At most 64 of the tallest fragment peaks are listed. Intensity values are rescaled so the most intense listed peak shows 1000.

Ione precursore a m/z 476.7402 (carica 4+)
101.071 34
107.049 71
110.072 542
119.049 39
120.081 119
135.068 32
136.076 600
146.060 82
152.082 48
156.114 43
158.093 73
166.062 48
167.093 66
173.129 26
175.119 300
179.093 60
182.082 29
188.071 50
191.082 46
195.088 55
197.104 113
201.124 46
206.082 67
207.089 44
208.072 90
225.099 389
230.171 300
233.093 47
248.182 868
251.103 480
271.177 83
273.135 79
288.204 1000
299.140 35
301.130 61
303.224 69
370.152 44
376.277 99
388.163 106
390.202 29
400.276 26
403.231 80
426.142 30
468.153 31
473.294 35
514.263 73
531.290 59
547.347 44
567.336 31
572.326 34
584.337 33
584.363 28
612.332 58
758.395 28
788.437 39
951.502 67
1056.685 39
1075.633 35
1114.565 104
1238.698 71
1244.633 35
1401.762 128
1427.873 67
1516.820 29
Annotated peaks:
175.119 y1 +R
288.204 y2 +L
403.231 y3 +D
531.290 y4 +Q
158.093 y1-NH3
271.177 y2-NH3
514.263 y4-NH3
370.152 internal YSH-H2O
388.163 internal YSH
101.071 immonium Q
110.072 immonium H
136.076 immonium Y
230.171 cleaved tag
Potential peptides: {"[TMT6plex]-DYSHYYTTIQDLR": "90%"}
Modifications: a TMT 6/10/11-plex tag on the N-terminus | Bond coverage: 4 of 12 | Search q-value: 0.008 | Species: Homo sapiens | Measured neutral mass: 1902.932 Da | Order taken from the database: D1-I9

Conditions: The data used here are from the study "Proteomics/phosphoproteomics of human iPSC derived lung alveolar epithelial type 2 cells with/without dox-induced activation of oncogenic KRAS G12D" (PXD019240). Taxonomy: Homo sapiens. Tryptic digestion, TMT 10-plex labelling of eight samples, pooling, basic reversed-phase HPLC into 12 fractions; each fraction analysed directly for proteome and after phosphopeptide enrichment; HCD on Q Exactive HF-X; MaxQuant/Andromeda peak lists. Conditions of this sample: strain: iPSC line with NKX2-1 GFP and SFTPC tdTomato reporters; material: iPSC-derived alveolar epithelial type 2 cells; genotype: doxycycline-inducible KRAS G12D in AAVS1; extract: whole proteome; tmt mix: doxycycline vs vehicle. Protease for the digest: trypsin. The data come from Q Exactive HF-X. Fragment peaks have been charge-reduced to 1+ wherever their charge could be determined.